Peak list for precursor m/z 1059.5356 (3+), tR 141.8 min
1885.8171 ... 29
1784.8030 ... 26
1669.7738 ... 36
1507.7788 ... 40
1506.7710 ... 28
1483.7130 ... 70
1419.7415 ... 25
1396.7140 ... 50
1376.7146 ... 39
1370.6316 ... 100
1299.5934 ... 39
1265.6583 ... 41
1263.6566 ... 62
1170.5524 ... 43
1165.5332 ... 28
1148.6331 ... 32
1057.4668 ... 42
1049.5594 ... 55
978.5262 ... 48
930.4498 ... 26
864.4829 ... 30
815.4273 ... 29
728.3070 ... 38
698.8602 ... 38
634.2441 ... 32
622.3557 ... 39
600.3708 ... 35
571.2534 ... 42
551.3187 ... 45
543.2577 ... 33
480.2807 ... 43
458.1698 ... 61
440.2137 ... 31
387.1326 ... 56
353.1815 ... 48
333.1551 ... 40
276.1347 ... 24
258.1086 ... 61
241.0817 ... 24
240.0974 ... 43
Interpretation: EQLSQGEALTKDELQSGVDVANEIAAGYLK (highly likely)
Mods: none; Bonds covered: 11 of 29; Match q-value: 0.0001; Protein: IQ motif containing GTPase activating protein 1 (IQGAP1, A0A671W2W0); Protein positions: 451-480; Taxon: Sparus aurata; Order taken from the database: E1-Q2, L3-Q15, G17-V18, E23-I24, G27-K30
Ions assigned:
480.2807  y4
551.3187  y5
622.3557  y6
864.4829  y8
978.5262  y9
1049.5594  y10
1148.6331  y11
1263.6566  y12
1419.7415  y14
1506.7710  y15
258.1086  b2
240.0974  b2-H2O
241.0817  b2-NH3
353.1815  b3-H2O
440.2137  b4-H2O
1507.7788  y15 isotope

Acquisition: Origin (species): Sparus aurata. Sample conditions: material: skin mucus; treatment: hypoxia. Cleaved with trypsin. What were the spectra measured on? Q Exactive.